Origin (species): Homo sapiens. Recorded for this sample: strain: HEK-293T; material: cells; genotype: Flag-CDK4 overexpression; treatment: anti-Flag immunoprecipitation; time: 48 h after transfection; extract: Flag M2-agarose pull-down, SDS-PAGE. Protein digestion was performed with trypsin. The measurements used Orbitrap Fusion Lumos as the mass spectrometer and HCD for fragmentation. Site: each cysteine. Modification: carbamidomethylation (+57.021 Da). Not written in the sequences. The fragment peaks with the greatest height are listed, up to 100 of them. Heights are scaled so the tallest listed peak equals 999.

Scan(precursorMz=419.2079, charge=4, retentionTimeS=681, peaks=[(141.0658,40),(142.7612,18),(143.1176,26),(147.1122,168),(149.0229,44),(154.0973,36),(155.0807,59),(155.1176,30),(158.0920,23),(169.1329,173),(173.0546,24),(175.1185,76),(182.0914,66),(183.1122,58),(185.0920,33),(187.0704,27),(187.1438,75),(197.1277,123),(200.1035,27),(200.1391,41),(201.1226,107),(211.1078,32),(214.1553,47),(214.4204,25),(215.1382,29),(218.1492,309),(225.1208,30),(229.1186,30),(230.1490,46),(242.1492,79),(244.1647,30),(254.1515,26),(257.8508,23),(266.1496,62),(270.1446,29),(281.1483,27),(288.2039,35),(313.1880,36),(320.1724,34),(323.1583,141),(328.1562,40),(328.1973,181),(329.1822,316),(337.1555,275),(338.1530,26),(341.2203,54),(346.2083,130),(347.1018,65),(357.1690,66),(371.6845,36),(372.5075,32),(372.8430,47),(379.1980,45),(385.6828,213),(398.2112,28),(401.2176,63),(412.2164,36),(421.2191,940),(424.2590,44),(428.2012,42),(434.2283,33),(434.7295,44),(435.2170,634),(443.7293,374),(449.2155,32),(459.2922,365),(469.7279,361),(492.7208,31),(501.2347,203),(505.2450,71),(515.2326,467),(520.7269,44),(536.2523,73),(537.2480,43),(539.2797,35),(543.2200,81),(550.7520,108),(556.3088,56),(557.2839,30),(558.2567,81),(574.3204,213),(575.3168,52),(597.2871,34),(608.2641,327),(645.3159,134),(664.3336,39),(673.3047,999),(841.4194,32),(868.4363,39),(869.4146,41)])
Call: RYESHPVCADLQAK
Estimated probability: 0.99
PTMs: only the fixed ones
Monoisotopic mass: 1672.7991 Da
Precursor error: +2.0 ppm
Intensity explained: 71%
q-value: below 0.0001
Protein's organism: Homo sapiens
Neutral mass: 1672.802 Da
Residues the ladder does not order: R1-Y2
Annotated peaks: y1 147.1122, internal-PV-CO 169.1329, internal-AD 187.0704, internal-PV 197.1277, internal-QA 200.1035, y2-H2O 200.1391, y2-NH3 201.1226, internal-LQ-CO 214.1553, y2 218.1492, internal-DL 229.1186, y4(2+) 230.1490, internal-LQ 242.1492, internal-LQA 313.1880, b2 320.1724, b5-H2O(2+) 328.1562, y3-H2O 328.1973, y3-NH3 329.1822, b5(2+) 337.1555, y3 346.2083, internal-CAD 347.1018, b6(2+) 385.6828, a3 421.2191, b7(2+) 435.2170, y8-H2O(2+) 443.7293, b3 449.2155, y4 459.2922, b8(2+) 515.2326, b4 536.2523, internal-PVCAD 543.2200, b9(2+) 550.7520, y5-H2O 556.3088, y5 574.3204, b10(2+) 608.2641, b5 673.3047